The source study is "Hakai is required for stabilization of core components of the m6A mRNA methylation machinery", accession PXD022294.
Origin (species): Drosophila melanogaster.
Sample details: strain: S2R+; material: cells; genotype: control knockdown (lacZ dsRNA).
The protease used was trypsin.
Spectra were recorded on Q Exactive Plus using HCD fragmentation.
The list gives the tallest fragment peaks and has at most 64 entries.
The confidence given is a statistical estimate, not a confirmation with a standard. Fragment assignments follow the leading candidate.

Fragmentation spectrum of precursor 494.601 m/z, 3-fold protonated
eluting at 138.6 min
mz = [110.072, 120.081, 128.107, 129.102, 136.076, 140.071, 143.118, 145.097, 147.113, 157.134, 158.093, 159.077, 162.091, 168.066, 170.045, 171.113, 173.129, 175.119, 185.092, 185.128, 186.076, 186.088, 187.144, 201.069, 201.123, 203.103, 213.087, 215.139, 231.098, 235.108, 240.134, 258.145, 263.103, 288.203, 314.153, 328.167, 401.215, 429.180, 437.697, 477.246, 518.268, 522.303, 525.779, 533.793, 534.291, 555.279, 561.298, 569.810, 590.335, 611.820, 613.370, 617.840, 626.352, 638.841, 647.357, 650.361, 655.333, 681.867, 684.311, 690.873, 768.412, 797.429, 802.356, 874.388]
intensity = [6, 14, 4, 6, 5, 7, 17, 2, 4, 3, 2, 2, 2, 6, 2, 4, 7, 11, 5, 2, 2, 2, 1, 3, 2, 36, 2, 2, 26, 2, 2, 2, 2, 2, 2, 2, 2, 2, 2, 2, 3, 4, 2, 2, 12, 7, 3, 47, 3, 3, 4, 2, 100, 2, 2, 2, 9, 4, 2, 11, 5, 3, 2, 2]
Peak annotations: 120.08 -> imm F, 157.13 -> internal IA-CO, 158.09 -> y1-NH3, 175.12 -> y1, 185.13 -> internal IA, 186.09 -> internal AN, 203.10 -> a2, 213.09 -> b2-H2O, 231.10 -> b2, 235.11 -> internal SF, 288.20 -> y2, 522.30 -> y4, 525.78 -> y8-NH3++, 534.29 -> y8++, 561.30 -> y9-NH3++, 569.81 -> y9++, 617.84 -> y10-NH3++, 626.35 -> y10++, 650.36 -> y5, 681.87 -> y11-H2O++, 690.87 -> y11++, 797.43 -> y6
What it could be:
  TEIANRFQSFLR, 0.99
PTMs: none
Cleavages seen: 9 of 11
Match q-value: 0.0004
Protein: DNA replication licensing factor Mcm2 (Mcm2, P49735)
Precursor neutral mass: 1480.781 Da
Residues whose order the peaks leave open: N5-R6, S9-F10